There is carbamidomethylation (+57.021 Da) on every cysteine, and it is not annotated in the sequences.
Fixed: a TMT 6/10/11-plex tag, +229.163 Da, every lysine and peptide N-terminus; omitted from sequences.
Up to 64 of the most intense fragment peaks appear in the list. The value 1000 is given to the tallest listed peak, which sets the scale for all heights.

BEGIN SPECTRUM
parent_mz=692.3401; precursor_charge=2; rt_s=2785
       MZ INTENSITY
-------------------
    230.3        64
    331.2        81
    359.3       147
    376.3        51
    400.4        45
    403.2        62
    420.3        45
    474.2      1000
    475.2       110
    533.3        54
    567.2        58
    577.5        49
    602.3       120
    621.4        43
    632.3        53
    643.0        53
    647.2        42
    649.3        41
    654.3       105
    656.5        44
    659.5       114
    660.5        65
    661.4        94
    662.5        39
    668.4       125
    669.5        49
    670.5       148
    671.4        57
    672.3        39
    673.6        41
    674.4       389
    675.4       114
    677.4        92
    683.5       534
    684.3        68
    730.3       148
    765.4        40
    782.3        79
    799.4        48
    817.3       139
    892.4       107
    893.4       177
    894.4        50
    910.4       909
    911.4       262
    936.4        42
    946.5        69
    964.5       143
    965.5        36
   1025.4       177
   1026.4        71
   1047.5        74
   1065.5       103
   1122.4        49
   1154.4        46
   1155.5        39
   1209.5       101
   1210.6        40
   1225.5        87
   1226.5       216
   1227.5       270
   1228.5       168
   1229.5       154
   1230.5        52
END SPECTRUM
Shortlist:
1. EDQQSFTGSR | confident
Modifications: only the fixed ones; Monoisotopic mass: 1382.6629 Da; Mass error: +2.0 ppm; Intensity explained: 63%; Backbone bonds with an ion: 9 of 9; Species: Homo sapiens; Precursor neutral mass: 1382.666 Da; Stretches of unproven order: none
Ions assigned: 331.2 a1; 359.3 b1; 403.2 y4-NH3; 420.3 y4; 474.2 b2; 475.2 b2 isotope; 567.2 y5; 602.3 b3; 654.3 y6; 683.5 p-H2O++; 730.3 b4; 765.4 y7-NH3; 782.3 y7; 799.4 b5-H2O; 817.3 b5; 892.4 y8-H2O; 893.4 y8-NH3; 894.4 y8-NH3 isotope; 910.4 y8; 911.4 y8 isotope; 946.5 b6-H2O; 964.5 b6; 965.5 b6 isotope; 1025.4 y9; 1026.4 y9 isotope; 1047.5 b7-H2O; 1065.5 b7; 1122.4 b8; 1209.5 b9; 1210.6 b9 isotope

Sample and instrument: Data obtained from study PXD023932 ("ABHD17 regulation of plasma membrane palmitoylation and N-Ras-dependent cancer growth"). Origin (species): Homo sapiens. Experimental condition: strain: OCI-AML3; material: cells. The enzyme used for digestion was trypsin. Ions fragmented via CID. Fragment masses are of low resolution, good to about 0.5 m/z.